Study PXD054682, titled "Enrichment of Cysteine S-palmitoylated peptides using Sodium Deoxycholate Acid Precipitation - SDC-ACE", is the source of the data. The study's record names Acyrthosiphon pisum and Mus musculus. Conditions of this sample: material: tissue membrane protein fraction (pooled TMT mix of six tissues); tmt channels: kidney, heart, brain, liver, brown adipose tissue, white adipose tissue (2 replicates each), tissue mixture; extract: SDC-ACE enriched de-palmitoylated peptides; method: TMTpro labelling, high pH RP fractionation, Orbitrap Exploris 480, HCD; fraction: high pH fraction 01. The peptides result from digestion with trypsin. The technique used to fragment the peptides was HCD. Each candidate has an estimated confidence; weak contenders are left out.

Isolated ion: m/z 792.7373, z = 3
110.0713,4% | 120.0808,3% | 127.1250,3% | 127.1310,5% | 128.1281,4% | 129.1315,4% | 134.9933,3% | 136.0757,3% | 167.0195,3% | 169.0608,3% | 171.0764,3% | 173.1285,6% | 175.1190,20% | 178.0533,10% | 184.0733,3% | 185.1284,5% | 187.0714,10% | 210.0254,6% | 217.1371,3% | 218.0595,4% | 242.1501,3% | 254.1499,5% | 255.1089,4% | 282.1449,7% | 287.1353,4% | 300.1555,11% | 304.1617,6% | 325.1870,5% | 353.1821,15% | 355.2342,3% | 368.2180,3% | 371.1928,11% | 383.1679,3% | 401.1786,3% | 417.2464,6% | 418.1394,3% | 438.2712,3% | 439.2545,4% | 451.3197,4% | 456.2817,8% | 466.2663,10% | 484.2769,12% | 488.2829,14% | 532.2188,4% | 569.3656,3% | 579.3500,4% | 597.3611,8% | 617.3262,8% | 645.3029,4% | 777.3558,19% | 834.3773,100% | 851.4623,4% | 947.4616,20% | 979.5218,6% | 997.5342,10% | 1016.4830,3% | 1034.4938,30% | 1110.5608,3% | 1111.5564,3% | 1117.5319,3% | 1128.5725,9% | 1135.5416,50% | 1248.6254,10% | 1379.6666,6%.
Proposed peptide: EGLALINGTQMITSLGC[Carbamidomethyl]EALER
Posterior probability: 99%
Mods: carbamidomethylation on C17
Elemental formula: C99H170N28O35S2
Calculated mass: 2375.1825 Da
Precursor mass error: +3.2 ppm
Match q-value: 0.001
Protein match: Histidine ammonia-lyase (Hal, P35492)
Protein positions: 301-322
Neutral mass: 2375.190 Da
Matched peaks: 175.1190 -> y_1; 304.1617 -> y_2; 417.2464 -> y_3; 488.2829 -> y_4; 617.3262 -> y_5; 777.3558 -> y_6; 834.3773 -> y_7; 947.4616 -> y_8; 1034.4938 -> y_9; 1135.5416 -> y_10; 1248.6254 -> y_11; 1379.6666 -> y_12; 187.0714 -> b_2; 300.1555 -> b_3; 371.1928 -> b_4; 484.2769 -> b_5; 597.3611 -> b_6; 997.5342 -> b_10; 1128.5725 -> b_11; 287.1353 -> y_2-NH3; 1016.4830 -> y_9-H2O; 1117.5319 -> y_10-H2O; 169.0608 -> b_2-H2O; 282.1449 -> b_3-H2O; 353.1821 -> b_4-H2O; 466.2663 -> b_5-H2O; 579.3500 -> b_6-H2O; 851.4623 -> b_9-H2O; 979.5218 -> b_10-H2O; 1110.5608 -> b_11-H2O; 456.2817 -> a_5; 569.3656 -> a_6; 185.1284 -> int(LA); 218.0595 -> int(GC[Carbamidomethyl]); 242.1501 -> int(GLA); 355.2342 -> int(GLAL); 401.1786 -> int(NGTQ); 418.1394 -> int(GC[Carbamidomethyl]EA); 1111.5564 -> b_11-H2O isotope